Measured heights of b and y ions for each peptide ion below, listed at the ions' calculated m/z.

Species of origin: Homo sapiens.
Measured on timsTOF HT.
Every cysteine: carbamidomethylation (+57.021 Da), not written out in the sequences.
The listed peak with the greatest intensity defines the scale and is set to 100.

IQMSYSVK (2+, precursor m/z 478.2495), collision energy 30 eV
-----
242.150 = 35 b(2)
246.181 = 32 y(2)
333.213 = 34 y(3)
373.190 = 29 b(3)
460.222 = 21 b(4)
496.277 = 15 y(4)
583.309 = 100 y(5)
623.286 = 9 b(5)
714.349 = 71 y(6)
842.408 = 39 y(7)
-----

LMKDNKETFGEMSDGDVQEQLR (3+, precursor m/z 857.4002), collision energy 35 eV
-----
545.304 = 40 y(4)
573.773 = 60 y(10)(2+)
673.363 = 65 y(5)
712.831 = 69 b(12)(2+)
730.392 = 35 b(6)
732.325 = 71 y(13)(2+)
756.347 = 82 b(13)(2+)
772.431 = 60 y(6)
813.861 = 98 b(14)(2+)
856.383 = 88 y(15)(2+)
944.480 = 51 y(8)
1059.506 = 32 y(9)
1141.999 = 36 b(20)(2+)
1146.539 = 100 y(10)
-----

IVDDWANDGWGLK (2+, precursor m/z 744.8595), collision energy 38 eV
-----
213.160 = 100 b(2)
317.218 = 58 y(3)
328.187 = 27 b(3)
443.214 = 55 b(4)
503.298 = 79 y(4)
560.319 = 17 y(5)
629.293 = 47 b(5)
675.346 = 56 y(6)
789.389 = 60 y(7)
814.373 = 40 b(7)
860.426 = 39 y(8)
1046.505 = 29 y(9)
1161.532 = 46 y(10)
1276.559 = 47 y(11)
1375.628 = 66 y(12)
-----

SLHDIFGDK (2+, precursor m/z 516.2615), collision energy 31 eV
-----
262.140 = 75 y(2)
453.209 = 54 b(4)
466.230 = 42 y(4)
566.293 = 53 b(5)
579.314 = 100 y(5)
694.341 = 23 y(6)
713.362 = 39 b(6)
770.383 = 31 b(7)
831.400 = 21 y(7)
885.410 = 62 b(8)
-----

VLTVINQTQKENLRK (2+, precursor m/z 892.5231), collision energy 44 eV
-----
314.207 = 99 b(3)
526.360 = 92 b(5)
530.341 = 100 y(4)
640.403 = 77 b(6)
659.383 = 56 y(5)
768.461 = 40 b(7)
915.537 = 92 y(7)
997.568 = 70 b(9)
1016.585 = 61 y(8)
1144.643 = 53 y(9)
1258.686 = 57 y(10)
-----

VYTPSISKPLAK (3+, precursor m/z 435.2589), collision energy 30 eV
-----
263.139 = 19 b(2)
378.753 = 77 y(7)(2+)
428.287 = 82 y(4)
470.795 = 100 y(9)(2+)
521.319 = 38 y(10)(2+)
556.382 = 60 y(5)
643.414 = 45 y(6)
756.498 = 33 y(7)
843.530 = 25 y(8)
940.583 = 94 y(9)
-----

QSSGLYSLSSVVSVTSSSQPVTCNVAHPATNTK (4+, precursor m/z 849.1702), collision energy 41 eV
-----
362.203 = 36 y(3)
473.235 = 84 b(5)
534.288 = 83 y(5)
606.793 = 100 y(11)(2+)
631.341 = 45 y(6)
636.299 = 56 b(6)
657.317 = 29 y(12)(2+)
723.331 = 83 b(7)
755.378 = 45 y(14)(2+)
768.400 = 83 y(7)
836.415 = 45 b(8)
839.437 = 32 y(8)
862.923 = 29 y(16)(2+)
906.439 = 41 y(17)(2+)
923.447 = 49 b(9)
949.955 = 22 y(18)(2+)
1000.479 = 36 y(19)(2+)
1050.013 = 49 y(20)(2+)
1052.548 = 30 y(10)
1093.529 = 54 y(21)(2+)
1192.597 = 79 y(23)(2+)
1279.629 = 65 y(25)(2+)
1313.627 = 43 y(12)
1509.748 = 41 y(14)
-----

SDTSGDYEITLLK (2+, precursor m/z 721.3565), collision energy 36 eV
-----
260.197 = 83 y(2)
474.329 = 58 y(4)
587.413 = 75 y(5)
716.455 = 47 y(6)
855.300 = 28 b(8)
879.519 = 100 y(7)
994.546 = 35 y(8)
1051.567 = 25 y(9)
1239.647 = 24 y(11)
-----

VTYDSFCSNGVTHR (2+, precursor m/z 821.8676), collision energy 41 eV
-----
312.178 = 61 y(2)
713.314 = 39 b(6)
770.390 = 25 y(7)
930.421 = 49 y(8)
1077.489 = 100 y(9)
1164.521 = 28 y(10)
-----

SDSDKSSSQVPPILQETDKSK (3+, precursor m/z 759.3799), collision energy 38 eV
-----
461.691 = 91 b(9)(2+)
559.752 = 100 b(11)(2+)
620.252 = 41 b(6)
628.348 = 99 y(11)(2+)
794.316 = 50 b(8)
835.416 = 65 y(7)
922.375 = 66 b(9)
948.500 = 31 y(8)
1021.443 = 66 b(10)
1061.584 = 29 y(9)
1118.496 = 26 b(11)
1158.636 = 38 y(10)
1255.689 = 61 y(11)
1328.633 = 33 b(13)
-----

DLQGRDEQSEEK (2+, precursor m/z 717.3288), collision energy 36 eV
-----
276.155 = 100 y(2)
492.230 = 57 y(4)
864.358 = 27 y(7)
942.428 = 39 b(8)
1158.502 = 24 b(10)
1205.539 = 43 y(10)
1287.545 = 27 b(11)
-----

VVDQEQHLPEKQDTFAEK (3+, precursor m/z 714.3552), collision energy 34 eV
-----
314.171 = 39 b(3)
419.701 = 85 y(7)(2+)
571.272 = 47 b(5)
699.331 = 28 b(6)
710.336 = 29 y(6)
836.390 = 25 b(7)
838.394 = 54 y(7)
850.418 = 49 y(14)(2+)
914.447 = 82 y(15)(2+)
933.455 = 61 b(16)(2+)
949.474 = 100 b(8)
971.961 = 81 y(16)(2+)
997.976 = 35 b(17)(2+)
1021.495 = 34 y(17)(2+)
1175.569 = 28 b(10)
1192.584 = 31 y(10)
-----